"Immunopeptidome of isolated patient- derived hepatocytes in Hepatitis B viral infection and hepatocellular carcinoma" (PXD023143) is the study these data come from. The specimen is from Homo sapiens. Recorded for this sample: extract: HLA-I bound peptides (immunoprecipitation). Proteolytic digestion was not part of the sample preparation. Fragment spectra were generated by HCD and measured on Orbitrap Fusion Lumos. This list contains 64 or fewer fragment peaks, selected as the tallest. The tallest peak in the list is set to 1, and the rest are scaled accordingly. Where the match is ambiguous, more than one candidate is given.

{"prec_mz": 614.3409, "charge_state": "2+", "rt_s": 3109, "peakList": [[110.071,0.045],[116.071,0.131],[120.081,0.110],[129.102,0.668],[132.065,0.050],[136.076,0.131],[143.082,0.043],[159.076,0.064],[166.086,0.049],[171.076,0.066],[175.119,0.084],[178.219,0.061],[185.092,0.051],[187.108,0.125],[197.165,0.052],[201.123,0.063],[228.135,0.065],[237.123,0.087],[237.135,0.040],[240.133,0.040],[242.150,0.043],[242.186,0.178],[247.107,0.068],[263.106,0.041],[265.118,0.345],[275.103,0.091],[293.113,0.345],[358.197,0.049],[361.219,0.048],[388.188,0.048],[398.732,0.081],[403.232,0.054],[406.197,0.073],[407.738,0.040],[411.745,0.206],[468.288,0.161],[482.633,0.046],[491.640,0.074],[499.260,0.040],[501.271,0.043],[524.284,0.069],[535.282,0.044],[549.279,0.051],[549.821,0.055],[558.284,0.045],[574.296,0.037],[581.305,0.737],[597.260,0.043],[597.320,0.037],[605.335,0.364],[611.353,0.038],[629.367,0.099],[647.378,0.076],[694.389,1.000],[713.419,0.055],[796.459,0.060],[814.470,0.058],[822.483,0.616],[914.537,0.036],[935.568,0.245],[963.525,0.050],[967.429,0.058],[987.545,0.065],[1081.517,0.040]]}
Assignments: 175.119 is y1, 361.219 is y3, 524.284 is y4, 581.305 is y5, 694.389 is y6, 822.483 is y7, 411.745 is y7²⁺, 935.568 is y8, 468.288 is y8²⁺, 549.821 is y9²⁺, 293.113 is b2, 406.197 is b3, 647.378 is b5, 403.232 is y7-NH3²⁺, 275.103 is b2-H2O, 388.188 is b3-H2O, 629.367 is b5-H2O, 265.118 is a2, 605.335 is prec-H2O²⁺, 187.108 is internal VS, 242.186 is internal LK, 136.076 is Imm-Y
Peptide candidates:
#1 EYLKLGYVSR (confidence 0.99)
Modifications: none; Elemental formula: C57H90N14O16; Calculated mass: 1226.6659 Da; Precursor mass error: +1.1 ppm; Matched intensity: 64%; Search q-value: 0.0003; Species: Homo sapiens; Order not fixed by the main ion series: V8-S9